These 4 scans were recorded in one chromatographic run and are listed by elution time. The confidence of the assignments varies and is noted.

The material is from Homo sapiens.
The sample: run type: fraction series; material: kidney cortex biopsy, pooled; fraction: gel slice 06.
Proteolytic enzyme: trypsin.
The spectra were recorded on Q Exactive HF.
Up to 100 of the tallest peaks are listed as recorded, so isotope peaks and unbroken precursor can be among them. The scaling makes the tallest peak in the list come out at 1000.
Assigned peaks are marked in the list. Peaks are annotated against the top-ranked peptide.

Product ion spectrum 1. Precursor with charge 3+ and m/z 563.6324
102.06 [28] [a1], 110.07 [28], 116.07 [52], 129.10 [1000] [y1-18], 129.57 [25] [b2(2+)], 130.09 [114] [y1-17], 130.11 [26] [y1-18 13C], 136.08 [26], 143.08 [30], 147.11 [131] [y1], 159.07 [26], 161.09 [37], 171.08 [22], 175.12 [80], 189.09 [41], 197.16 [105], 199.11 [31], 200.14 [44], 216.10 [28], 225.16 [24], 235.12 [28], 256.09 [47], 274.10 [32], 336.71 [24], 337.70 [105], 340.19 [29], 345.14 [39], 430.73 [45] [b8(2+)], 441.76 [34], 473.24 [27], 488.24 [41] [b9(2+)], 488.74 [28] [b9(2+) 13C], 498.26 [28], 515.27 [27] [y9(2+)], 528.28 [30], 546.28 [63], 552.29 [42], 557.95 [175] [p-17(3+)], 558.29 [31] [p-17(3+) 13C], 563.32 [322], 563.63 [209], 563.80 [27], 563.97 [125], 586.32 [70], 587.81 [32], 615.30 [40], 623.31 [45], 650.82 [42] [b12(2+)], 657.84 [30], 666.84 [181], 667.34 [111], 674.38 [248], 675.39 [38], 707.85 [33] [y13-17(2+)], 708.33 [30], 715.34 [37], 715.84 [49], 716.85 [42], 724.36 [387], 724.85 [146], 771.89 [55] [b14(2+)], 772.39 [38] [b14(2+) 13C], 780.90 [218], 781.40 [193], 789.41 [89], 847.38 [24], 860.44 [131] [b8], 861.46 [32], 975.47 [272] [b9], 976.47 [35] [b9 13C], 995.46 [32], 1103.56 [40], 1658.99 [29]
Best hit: EKGMITVTDPDLIEK
Reliability: probable, 85%
Bonds covered: 6 of 14
Species: Homo sapiens

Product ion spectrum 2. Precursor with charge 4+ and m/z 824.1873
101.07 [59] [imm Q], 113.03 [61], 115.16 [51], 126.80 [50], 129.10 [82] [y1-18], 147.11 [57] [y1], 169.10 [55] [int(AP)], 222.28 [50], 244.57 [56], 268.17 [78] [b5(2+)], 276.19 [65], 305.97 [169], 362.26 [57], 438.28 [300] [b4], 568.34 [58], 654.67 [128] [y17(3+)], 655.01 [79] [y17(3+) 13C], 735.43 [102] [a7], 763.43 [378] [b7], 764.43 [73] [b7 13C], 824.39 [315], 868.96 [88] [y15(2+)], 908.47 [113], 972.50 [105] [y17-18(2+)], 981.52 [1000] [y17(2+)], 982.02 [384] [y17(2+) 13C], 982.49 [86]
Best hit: RAPLPPMPASQSVPQDLAHIQERPASC[Carbamidomethyl]IVK
Reliability: possible, 60%

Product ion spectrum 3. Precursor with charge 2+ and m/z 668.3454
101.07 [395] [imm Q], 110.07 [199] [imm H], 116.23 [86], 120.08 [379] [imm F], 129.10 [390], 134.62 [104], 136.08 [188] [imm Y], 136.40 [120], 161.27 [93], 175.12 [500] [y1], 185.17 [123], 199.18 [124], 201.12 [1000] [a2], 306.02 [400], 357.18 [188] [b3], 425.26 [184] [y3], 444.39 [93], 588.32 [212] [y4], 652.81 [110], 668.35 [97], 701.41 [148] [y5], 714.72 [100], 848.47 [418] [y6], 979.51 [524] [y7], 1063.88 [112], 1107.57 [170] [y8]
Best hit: DLQMFLYHLR
Reliability: confident, 99%
Bonds covered: 7 of 9
Species: Homo sapiens

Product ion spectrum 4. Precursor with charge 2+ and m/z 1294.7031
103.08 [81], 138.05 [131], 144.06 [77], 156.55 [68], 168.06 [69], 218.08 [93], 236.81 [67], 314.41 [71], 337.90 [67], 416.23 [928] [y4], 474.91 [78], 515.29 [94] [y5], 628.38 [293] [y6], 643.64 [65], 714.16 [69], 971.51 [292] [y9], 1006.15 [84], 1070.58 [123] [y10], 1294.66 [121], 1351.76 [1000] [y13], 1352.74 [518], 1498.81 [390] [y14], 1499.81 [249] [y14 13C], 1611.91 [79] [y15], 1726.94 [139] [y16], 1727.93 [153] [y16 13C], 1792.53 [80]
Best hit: LYGSTLNIDLFPALVVEDLVPGSR
Reliability: probable, 90%
Bonds covered: 9 of 23
Species: Homo sapiens